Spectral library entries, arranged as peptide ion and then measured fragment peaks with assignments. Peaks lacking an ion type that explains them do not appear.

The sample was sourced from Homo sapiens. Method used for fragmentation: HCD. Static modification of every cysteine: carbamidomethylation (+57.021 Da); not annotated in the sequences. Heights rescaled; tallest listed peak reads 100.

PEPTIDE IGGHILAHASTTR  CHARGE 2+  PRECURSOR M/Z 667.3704
110.07 31 Imm-H
175.12 4 y(1)+
195.09 5 internal GH
252.11 6 internal GGH
337.20 39 a(4)+
365.20 67 b(4)+
450.28 34 a(5)+
464.25 10 y(4)+
478.28 50 b(5)+
535.29 21 y(5)+
553.81 19 y(10)++
582.32 15 y(11)++
591.36 19 b(6)+
610.83 37 y(12)++
658.37 7 precursor-H2O++
658.86 9 precursor-NH3++
662.40 8 b(7)+
672.34 55 y(6)+
743.38 79 y(7)+
856.47 100 y(8)+
969.55 40 y(9)+
Certainty: 0.99

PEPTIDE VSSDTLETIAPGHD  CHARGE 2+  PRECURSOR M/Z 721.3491
110.07 7 Imm-H
159.11 9 a(2)+
169.10 2 b(2)-H2O+
187.11 9 b(2)+
187.15 2 internal TL-CO
215.14 4 internal TL
217.08 1 internal DT
256.13 6 b(3)-H2O+
271.11 15 y(2)+
272.09 1 internal SSD-H2O
286.11 2 internal SDT-H2O
290.10 1 internal SSD
292.14 9 internal PGH
304.12 7 internal SDT
328.13 8 y(3)+
344.19 2 internal TLE
363.18 6 internal APGH
371.16 2 b(4)-H2O+
389.17 5 b(4)+
391.15 5 internal SSDT
407.17 6 y(4)-H2O+
425.18 100 y(4)+
472.21 4 b(5)-H2O+
478.21 5 y(5)-H2O+
490.22 2 b(5)+
496.22 51 y(5)+
585.30 5 b(6)-H2O+
603.31 5 b(6)+
609.31 7 y(6)+
619.29 5 y(12)-H2O++
710.35 21 y(7)+
732.36 2 b(7)+
815.39 5 b(8)-H2O+
821.39 5 y(8)-H2O+
839.40 30 y(8)+
952.48 12 y(9)+
999.51 2 b(10)-H2O+
1053.53 8 y(10)+
1168.57 4 y(11)+
1255.59 5 y(12)+
1342.62 6 y(13)+
Certainty: 0.99

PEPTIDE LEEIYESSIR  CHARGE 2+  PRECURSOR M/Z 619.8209
136.08 10 Imm-Y
173.13 7 internal SI-CO
175.12 21 y(1)+
201.12 8 internal SI
215.14 54 a(2)+
243.13 62 b(2)+
293.12 6 internal YE
372.18 44 b(3)+
375.24 6 y(3)+
462.27 36 y(4)+
591.31 33 y(5)+
754.38 100 y(6)+
867.46 33 y(7)+
996.50 67 y(8)+
Certainty: 0.99

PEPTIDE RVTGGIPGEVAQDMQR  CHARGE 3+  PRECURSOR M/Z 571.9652
127.09 4 internal PG-CO
143.12 3 internal GI-CO
155.08 22 internal PG
158.09 3 y(1)-NH3+
171.11 2 internal GI
175.12 16 y(1)+
200.10 5 internal AQ
229.12 2 internal EV
244.09 2 internal QD
260.11 2 internal MQ
284.13 50 internal PGE
286.15 5 y(2)-NH3+
303.18 8 y(2)+
315.13 3 internal AQD
375.14 2 internal QDM
383.20 13 internal PGEV
417.19 2 y(3)-NH3+
434.22 40 y(3)+
443.28 4 a(5)+
454.24 5 b(5)-NH3+
471.27 30 b(5)+
532.22 3 y(4)-NH3+
549.25 34 y(4)+
556.36 92 a(6)+
565.77 2 y(10)++
567.33 2 b(6)-NH3+
584.36 100 b(6)+
659.30 6 y(5)-H2O+
660.28 13 y(5)-NH3+
677.31 38 y(5)+
710.44 2 a(8)+
731.32 5 y(6)-NH3+
738.43 10 b(8)+
748.35 67 y(6)+
830.39 2 y(7)-NH3+
839.48 11 a(9)+
847.42 20 y(7)+
867.47 55 b(9)+
938.55 2 a(10)+
966.54 6 b(10)+
976.46 5 y(8)+
1015.47 2 y(9)-H2O+
1033.48 12 y(9)+
1130.53 3 y(10)+
Certainty: 0.99

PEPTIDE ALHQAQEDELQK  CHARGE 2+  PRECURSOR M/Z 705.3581
110.07 100 Imm-H
129.10 31 y(1)-H2O+
130.09 24 y(1)-NH3+
147.11 22 y(1)+
157.13 7 a(2)+
200.10 6 internal QA
242.15 18 internal LQ
245.08 17 internal ED
251.15 7 internal LH
257.16 20 y(2)-H2O+
258.15 41 y(2)-NH3+
266.13 76 internal HQ
275.17 19 y(2)+
304.18 91 b(3)-H2O+
322.19 88 b(3)+
388.26 28 y(3)+
450.25 40 b(4)+
499.30 10 y(4)-H2O+
517.30 31 y(4)+
521.29 20 b(5)+
536.26 6 y(9)-NH3++
613.30 23 y(10)++
632.33 25 y(5)+
649.35 17 b(6)+
761.37 10 y(6)+
872.41 28 y(7)-NH3+
889.44 18 y(7)+
893.42 10 b(8)+
960.47 92 y(8)+
1022.47 26 b(9)+
1070.53 8 y(9)-H2O+
1071.50 52 y(9)-NH3+
1088.53 21 y(9)+
1135.56 8 b(10)+
Certainty: 0.99